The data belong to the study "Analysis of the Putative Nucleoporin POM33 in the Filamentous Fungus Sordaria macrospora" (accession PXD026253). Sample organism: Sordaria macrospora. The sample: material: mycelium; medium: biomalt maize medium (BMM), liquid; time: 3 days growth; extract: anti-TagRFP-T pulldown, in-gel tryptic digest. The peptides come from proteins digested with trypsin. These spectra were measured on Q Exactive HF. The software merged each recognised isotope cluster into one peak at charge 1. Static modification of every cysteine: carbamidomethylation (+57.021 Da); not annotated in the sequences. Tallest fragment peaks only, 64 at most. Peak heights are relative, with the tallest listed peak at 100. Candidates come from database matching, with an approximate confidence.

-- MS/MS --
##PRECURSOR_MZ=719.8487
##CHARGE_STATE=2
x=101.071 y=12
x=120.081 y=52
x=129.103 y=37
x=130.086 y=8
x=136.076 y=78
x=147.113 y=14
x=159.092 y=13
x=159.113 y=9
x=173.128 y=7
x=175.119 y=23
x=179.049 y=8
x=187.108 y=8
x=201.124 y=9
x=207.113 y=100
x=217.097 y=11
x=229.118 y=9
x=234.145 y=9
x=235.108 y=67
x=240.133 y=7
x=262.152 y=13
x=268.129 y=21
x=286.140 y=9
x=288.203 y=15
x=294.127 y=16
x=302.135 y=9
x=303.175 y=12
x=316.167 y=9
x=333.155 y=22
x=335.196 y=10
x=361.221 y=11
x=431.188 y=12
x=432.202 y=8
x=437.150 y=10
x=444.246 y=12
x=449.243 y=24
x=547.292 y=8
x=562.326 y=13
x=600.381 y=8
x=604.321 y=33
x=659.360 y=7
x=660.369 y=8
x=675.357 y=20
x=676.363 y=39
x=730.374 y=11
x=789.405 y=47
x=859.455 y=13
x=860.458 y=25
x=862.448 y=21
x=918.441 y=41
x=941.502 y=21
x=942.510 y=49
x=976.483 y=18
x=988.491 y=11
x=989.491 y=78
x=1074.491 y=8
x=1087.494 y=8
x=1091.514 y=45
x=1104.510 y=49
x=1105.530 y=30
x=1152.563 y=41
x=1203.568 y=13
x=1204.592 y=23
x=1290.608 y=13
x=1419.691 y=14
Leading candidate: AYLDNWNINTSK [near certain]
Formula: C64H95N17O21; Share of listed intensity explained: 44%; Backbone bonds with an ion: 10 of 11; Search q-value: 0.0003; From protein: Lysophospholipid acyltransferase (SMACR_05367, A0A8S8ZQA6); Taxon: Sordaria macrospora; Order taken from the database: A1-Y2
What each peak is: y1 147.113, y2 234.145, y3 335.196, y4 449.243, y5 562.326, y6 676.363, y7 862.448, y8 976.483, y9 1091.514, y10 1204.592, b2 235.108, b9 1104.510, y1-H2O 129.103, y1-NH3 130.086, y4-NH3 432.202, y9-NH3 1074.491, b2-H2O 217.097, b9-NH3 1087.494, a2 207.113, internal-LD-CO 201.124, internal-LD 229.118, imm Y 136.076, imm W 159.092